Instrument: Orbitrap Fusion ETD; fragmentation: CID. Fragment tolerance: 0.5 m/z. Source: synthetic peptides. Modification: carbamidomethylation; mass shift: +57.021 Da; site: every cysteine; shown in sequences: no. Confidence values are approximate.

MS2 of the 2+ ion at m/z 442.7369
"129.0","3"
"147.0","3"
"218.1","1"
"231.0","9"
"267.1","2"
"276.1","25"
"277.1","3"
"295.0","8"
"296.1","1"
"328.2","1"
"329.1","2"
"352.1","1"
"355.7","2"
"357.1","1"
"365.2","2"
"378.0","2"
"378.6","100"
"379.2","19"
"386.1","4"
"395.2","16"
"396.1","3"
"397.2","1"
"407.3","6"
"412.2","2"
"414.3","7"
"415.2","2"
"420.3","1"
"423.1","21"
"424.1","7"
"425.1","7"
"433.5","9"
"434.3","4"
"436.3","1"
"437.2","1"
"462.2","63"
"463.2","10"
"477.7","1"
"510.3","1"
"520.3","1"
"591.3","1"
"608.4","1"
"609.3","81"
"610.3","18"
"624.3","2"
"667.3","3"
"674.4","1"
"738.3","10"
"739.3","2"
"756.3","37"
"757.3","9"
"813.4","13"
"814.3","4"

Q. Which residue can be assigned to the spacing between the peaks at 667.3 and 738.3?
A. Here the gap is 71.0, a match for alanine (A) with its residue mass of 71.0.

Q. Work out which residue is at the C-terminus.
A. That is lysine (K).

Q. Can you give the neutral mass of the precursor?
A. 883.459 Da, the result of (m/z minus 1.00728) times 2.

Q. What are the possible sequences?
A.
1) FQFPFAK	98%

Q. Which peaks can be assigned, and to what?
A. y1-H2O (129.0), y1 (147.0), y2 (218.1), b2 (276.1), y3 (365.2), a3 (395.2), b3 (423.1), b3 iso1 (424.1), prec-H2O++ (433.5), y4 (462.2), y4 iso1 (463.2), b4 (520.3), y5 (609.3), y5 iso1 (610.3), b5 (667.3), b6 (738.3), b6 iso1 (739.3)

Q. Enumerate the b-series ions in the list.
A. b2, b3, b4, b5 and b6.

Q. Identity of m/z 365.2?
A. m/z 365.2 is assigned as y3, that is, the last 3 residues (FAK), charge 1+.

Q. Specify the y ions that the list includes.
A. y1, y2, y3, y4 and y5.